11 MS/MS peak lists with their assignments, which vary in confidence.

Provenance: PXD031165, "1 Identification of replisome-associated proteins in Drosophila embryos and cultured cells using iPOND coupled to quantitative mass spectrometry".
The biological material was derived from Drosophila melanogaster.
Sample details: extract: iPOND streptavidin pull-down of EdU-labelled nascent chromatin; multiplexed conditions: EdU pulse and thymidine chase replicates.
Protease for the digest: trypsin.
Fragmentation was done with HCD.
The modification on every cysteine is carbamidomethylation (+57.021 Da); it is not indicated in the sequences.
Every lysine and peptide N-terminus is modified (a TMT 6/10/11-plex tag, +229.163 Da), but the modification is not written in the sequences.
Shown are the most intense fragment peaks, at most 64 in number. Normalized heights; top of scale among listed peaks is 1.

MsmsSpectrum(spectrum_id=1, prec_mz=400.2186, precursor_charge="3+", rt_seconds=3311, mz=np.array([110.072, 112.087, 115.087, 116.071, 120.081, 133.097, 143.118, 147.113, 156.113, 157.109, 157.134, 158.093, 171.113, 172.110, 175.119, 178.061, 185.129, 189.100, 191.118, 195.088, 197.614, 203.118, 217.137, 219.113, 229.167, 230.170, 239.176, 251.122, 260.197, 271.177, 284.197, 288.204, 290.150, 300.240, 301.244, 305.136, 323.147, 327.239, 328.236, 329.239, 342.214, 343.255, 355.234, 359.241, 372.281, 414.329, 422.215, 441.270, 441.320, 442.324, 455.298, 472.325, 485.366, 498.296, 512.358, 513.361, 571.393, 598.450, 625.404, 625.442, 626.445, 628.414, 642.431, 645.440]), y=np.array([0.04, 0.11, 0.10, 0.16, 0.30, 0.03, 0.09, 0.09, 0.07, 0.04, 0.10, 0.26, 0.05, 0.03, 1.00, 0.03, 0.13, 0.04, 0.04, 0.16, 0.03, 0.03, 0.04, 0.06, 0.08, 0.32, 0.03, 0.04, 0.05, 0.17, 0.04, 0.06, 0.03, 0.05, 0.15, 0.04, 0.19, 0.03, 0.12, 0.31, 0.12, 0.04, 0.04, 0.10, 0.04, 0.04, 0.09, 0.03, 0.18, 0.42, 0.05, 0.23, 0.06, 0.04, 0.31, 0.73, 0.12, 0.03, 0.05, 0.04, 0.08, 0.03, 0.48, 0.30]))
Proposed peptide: no peptide assigned

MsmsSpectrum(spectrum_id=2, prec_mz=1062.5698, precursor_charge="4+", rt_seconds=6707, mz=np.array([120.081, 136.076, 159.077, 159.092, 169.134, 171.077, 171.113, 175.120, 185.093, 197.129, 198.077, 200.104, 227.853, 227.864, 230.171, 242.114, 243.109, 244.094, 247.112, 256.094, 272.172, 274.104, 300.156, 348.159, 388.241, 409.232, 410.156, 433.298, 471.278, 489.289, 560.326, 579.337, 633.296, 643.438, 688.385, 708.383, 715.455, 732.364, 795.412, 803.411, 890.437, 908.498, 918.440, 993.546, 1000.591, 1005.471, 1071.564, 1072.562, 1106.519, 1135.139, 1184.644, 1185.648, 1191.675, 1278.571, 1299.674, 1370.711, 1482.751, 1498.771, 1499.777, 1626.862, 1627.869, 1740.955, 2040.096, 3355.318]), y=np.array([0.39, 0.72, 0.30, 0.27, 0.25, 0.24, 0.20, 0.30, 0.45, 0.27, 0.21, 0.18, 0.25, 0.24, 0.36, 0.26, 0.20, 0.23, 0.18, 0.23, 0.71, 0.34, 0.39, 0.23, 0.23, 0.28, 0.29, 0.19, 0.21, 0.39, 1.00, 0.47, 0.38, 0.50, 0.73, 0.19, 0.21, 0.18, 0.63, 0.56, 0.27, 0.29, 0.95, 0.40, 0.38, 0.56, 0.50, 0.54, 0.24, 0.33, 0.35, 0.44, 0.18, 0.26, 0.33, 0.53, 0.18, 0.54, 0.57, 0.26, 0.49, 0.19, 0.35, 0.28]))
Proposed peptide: not identified

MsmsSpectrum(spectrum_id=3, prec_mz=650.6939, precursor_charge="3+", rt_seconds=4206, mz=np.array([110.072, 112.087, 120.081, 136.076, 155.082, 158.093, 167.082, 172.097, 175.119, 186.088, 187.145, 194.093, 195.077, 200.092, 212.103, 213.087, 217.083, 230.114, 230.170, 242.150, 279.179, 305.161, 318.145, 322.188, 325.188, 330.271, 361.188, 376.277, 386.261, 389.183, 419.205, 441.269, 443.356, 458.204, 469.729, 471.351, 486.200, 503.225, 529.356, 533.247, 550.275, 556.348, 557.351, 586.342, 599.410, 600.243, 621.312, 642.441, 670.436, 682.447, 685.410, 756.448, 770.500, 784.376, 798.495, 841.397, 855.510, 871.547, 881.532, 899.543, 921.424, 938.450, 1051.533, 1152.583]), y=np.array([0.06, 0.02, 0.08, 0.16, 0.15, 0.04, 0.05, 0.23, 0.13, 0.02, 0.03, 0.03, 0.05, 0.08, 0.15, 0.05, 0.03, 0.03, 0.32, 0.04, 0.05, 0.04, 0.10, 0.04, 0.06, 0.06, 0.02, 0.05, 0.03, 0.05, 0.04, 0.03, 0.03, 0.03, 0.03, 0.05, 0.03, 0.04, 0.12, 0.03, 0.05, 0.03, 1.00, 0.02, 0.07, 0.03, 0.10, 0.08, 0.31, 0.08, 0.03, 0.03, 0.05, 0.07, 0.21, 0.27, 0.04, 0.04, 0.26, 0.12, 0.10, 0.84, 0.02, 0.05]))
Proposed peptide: no peptide assigned

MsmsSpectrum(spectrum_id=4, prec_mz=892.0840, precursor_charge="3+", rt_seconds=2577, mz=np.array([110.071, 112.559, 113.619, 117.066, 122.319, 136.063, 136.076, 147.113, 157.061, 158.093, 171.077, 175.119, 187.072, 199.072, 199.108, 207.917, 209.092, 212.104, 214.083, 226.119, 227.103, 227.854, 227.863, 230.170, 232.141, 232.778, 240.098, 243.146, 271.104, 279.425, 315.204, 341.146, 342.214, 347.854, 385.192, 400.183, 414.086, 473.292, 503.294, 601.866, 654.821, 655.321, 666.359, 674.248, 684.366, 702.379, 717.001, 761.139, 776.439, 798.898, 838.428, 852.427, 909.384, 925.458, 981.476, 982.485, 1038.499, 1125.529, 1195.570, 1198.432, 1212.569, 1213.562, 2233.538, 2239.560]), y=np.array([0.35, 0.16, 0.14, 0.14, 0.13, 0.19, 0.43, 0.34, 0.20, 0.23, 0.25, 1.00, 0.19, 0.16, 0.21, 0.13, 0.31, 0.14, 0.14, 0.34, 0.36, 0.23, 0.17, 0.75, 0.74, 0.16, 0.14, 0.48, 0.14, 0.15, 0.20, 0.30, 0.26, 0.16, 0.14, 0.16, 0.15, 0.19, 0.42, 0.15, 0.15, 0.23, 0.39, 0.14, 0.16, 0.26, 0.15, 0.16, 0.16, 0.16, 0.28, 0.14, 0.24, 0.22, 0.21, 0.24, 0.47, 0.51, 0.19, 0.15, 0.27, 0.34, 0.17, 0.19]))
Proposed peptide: unassigned

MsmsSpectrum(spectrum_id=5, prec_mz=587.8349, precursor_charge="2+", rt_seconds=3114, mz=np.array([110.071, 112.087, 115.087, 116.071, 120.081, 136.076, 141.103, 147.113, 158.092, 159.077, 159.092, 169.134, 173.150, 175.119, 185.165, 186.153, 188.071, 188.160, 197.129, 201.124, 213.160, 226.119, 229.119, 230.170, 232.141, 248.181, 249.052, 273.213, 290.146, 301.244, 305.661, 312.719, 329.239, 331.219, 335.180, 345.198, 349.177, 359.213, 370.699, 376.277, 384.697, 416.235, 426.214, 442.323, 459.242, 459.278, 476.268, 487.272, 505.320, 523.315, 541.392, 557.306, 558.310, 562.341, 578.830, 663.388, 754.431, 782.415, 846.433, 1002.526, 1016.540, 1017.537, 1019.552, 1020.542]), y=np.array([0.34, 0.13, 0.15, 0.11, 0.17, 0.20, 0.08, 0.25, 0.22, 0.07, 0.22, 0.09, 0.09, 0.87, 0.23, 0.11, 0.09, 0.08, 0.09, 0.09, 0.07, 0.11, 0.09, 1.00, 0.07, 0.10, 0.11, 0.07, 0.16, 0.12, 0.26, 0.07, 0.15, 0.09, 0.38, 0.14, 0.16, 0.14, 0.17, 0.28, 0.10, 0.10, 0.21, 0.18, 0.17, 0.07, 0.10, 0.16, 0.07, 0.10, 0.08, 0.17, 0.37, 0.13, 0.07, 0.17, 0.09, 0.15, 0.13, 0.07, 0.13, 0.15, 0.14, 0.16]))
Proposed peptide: VLVTGGEDR
Assignment confidence: 60%
Assigned peaks:
* 230.170 = whole tag
* 175.119 = y1
* 158.092 = y1-NH3
* 442.323 = b2
* 290.146 = y2
* 329.239 = b1
* 846.433 = y8
* 112.087 = immonium R-NH3
* 301.244 = a1
* 541.392 = b3
* 578.830 = parent-H2O 2+

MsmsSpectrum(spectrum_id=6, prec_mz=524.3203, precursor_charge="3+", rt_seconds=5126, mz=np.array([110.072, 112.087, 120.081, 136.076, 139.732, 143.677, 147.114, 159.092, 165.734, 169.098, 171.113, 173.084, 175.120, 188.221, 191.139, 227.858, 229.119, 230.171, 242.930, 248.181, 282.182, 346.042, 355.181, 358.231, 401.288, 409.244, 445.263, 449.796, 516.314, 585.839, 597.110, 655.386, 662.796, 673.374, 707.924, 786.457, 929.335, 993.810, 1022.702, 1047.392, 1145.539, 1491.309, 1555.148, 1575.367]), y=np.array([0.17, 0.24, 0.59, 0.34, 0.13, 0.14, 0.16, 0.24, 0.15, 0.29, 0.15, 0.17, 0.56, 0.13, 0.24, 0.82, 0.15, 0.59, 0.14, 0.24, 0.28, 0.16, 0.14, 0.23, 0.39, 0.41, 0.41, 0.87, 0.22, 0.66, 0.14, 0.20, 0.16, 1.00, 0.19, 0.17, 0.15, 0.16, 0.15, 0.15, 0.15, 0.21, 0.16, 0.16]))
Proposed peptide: QSLDIIRDLLR
Assignment confidence: 95%
Assigned peaks:
* 673.374 = b4
* 449.796 = y7 2+
* 585.839 = b8 2+
* 230.171 = whole tag
* 175.120 = y1
* 445.263 = b2
* 401.288 = y3
* 112.087 = immonium R-NH3
* 358.231 = b1
* 516.314 = y4
* 655.386 = y5-NH3
* 786.457 = b5

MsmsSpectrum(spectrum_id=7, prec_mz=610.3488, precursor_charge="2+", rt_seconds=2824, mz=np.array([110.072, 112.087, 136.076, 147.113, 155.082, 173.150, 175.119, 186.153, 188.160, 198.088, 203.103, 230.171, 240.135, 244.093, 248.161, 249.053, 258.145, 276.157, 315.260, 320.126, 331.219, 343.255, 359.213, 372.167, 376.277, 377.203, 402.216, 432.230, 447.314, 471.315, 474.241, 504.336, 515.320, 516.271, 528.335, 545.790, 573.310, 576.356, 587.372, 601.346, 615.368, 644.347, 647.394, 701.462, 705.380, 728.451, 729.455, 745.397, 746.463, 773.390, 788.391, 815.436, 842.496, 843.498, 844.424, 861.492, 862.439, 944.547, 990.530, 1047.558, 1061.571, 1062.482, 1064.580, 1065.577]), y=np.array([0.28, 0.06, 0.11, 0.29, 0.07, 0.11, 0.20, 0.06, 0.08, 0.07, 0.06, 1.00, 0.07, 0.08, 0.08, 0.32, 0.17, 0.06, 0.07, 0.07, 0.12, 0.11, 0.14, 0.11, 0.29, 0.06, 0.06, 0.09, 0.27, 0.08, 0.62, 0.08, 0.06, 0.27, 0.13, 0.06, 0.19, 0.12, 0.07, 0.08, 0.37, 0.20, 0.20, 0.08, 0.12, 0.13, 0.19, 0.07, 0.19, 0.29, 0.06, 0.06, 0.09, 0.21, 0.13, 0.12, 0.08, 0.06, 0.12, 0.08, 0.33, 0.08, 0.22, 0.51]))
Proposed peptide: EDVAEAK
Assignment confidence: 95%
Assigned peaks:
* 230.171 = whole tag
* 474.241 = b2
* 773.390 = b5
* 376.277 = y1
* 447.314 = y2
* 644.347 = b4
* 647.394 = y4
* 746.463 = y5
* 573.310 = b3
* 359.213 = b1
* 844.424 = b6
* 728.451 = y5-H2O
* 331.219 = a1
* 861.492 = y6
* 576.356 = y3
* 601.346 = parent-H2O 2+
* 745.397 = a5

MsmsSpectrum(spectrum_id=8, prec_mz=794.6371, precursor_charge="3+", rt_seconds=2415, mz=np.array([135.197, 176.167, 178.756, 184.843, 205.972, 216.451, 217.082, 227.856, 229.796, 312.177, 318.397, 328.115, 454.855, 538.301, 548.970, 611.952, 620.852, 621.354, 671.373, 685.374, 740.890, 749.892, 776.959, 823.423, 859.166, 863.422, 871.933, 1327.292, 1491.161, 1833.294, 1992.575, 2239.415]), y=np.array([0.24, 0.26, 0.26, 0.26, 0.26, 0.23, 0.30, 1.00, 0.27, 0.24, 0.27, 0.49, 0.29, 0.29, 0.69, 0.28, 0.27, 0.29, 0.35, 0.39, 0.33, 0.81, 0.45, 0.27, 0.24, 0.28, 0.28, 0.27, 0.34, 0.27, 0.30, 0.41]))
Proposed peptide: no reliable match

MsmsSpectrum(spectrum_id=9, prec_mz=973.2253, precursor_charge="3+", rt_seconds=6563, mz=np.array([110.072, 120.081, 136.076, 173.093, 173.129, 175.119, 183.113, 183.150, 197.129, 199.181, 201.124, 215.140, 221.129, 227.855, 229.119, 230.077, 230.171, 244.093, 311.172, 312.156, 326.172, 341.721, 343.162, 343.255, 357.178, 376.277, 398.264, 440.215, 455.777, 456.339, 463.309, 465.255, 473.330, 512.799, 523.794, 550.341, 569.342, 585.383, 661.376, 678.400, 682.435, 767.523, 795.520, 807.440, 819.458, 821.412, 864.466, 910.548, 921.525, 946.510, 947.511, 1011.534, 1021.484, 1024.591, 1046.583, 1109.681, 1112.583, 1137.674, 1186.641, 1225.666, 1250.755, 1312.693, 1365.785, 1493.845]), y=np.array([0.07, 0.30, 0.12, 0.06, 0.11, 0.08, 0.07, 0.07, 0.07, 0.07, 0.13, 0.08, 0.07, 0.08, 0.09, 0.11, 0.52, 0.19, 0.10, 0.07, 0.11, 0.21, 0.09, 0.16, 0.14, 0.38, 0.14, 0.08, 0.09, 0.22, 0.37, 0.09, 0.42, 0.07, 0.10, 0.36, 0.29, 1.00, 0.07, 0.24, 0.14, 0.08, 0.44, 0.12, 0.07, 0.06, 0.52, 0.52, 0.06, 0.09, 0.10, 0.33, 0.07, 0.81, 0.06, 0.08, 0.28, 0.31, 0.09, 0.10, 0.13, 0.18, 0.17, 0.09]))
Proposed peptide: NGLKEHISSQVCVQFLRSK
Assignment confidence: 75%
Assigned peaks:
* 230.171 = whole tag
* 376.277 = y1
* 463.309 = y2
* 1011.534 = b14-NH3 2+
* 1137.674 = b6
* 120.081 = immonium F
* 569.342 = b6 2+
* 1365.785 = y9
* 1250.755 = b7
* 947.511 = b13-NH3 2+
* 1493.845 = y10
* 1109.681 = a6
* 110.072 = immonium H

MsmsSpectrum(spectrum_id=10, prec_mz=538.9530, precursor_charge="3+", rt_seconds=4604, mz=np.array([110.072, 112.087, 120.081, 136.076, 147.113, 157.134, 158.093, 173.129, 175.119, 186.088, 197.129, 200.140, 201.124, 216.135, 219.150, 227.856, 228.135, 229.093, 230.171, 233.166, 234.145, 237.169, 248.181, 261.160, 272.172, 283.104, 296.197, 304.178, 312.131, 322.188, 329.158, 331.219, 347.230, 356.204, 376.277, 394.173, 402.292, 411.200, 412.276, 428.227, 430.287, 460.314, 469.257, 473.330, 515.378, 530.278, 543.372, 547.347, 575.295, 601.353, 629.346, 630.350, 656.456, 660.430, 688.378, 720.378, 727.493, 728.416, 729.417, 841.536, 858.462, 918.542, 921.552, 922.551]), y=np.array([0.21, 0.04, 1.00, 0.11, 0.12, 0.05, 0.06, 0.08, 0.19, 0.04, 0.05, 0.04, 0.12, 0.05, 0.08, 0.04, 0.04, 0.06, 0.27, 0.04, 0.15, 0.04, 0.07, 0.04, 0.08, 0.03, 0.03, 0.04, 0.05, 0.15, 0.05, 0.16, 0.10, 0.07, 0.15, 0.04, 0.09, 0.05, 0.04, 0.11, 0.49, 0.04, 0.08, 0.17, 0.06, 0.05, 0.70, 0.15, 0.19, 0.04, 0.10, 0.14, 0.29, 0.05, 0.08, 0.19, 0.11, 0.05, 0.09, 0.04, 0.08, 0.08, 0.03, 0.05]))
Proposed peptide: no reliable match

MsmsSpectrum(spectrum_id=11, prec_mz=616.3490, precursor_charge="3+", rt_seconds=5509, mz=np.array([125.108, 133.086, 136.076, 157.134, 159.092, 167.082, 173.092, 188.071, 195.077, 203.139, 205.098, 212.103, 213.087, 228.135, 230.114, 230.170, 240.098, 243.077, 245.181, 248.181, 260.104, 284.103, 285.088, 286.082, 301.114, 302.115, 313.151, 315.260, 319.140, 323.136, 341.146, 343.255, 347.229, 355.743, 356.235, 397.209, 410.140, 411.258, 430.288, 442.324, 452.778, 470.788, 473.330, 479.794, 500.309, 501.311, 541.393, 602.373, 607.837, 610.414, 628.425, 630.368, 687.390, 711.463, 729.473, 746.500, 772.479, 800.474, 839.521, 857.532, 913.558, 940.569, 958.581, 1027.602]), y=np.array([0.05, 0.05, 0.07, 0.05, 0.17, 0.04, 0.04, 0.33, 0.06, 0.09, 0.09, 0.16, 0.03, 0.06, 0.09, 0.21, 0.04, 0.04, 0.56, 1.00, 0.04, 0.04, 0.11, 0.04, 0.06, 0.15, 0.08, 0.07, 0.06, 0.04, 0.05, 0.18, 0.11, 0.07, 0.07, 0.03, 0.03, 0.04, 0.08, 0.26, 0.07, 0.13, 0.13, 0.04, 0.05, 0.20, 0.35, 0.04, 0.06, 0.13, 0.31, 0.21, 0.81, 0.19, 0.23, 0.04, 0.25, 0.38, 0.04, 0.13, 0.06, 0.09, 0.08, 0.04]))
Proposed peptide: unknown